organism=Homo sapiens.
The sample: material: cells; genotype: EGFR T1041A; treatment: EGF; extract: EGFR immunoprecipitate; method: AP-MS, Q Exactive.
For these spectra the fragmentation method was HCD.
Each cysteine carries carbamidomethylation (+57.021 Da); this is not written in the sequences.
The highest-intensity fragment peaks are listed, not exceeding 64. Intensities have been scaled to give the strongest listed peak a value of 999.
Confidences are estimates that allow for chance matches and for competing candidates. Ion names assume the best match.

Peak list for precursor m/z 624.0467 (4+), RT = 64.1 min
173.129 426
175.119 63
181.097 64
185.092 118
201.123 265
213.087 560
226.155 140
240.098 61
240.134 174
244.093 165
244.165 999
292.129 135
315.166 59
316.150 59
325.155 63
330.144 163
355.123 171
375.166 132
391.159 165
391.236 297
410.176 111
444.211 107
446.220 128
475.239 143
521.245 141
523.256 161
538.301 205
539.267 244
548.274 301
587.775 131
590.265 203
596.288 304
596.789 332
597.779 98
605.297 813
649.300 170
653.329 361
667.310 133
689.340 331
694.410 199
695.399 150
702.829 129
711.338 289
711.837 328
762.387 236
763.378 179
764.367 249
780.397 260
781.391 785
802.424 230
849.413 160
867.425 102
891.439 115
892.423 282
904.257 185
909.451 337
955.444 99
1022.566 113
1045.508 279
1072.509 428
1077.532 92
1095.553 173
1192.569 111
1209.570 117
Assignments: y2 +PK = 244.165 | y3 +F = 391.236 | y4 +F = 538.301 | y5 +D = 653.329 | y6 +Q = 781.391 | y7 +Q = 909.451 | y8 +Y = 1072.509 | b3 +Q(+0.98)KG = 315.166 | b5 +SH = 539.267 | b6 +Q = 667.310 | b7 +I = 780.397 | b8 +S = 867.425 | b10 +LD = 1095.553 | b10^2 = 548.274 | b11 +N = 1209.570 | b11^2 = 605.297 | b13^2 +PD = 711.338 | y2-H2O = 226.155 | y6-NH3 = 764.367 | y7-H2O = 891.439 | y7-NH3 = 892.423 | y7-H2O^2 = 446.220 | b2-H2O = 240.134 | b5-H2O = 521.245 | b6-H2O = 649.300 | b6-H2O^2 = 325.155 | b7-H2O = 762.387 | b7-NH3 = 763.378 | b8-H2O = 849.413 | b10-H2O = 1077.532 | b11-NH3 = 1192.569 | b11-H2O^2 = 596.288 | b11-NH3^2 = 596.789 | b13-NH3^2 = 702.829 | IS-CO internal = 173.129 | PD-CO internal = 185.092 | IS internal = 201.123 | PD internal = 213.087 | QD internal = 244.093 | YQ internal = 292.129 | SLD internal = 316.150 | QDF internal = 391.159 | GSHQ internal = 410.176 | b13^2 isotope = 711.837
First choice: Q(+0.98)KGSHQISLDNPDYQQDFFPK (prob. 0.99)
PTMs: deamidation on Q1; Elemental formula: C111H161N29O37; Calculated monoisotopic mass: 2492.1608 Da; Error: -1.3 ppm; Intensity explained: 78%; Bonds covered: 14 of 20; From protein: Epidermal growth factor receptor (EGFR, P00533); Residues: 1159-1179; Precursor neutral mass: 2492.158 Da; Residues the ladder does not order: Q1-G3, S4-H5, L9-D10, P12-D13, P20-K21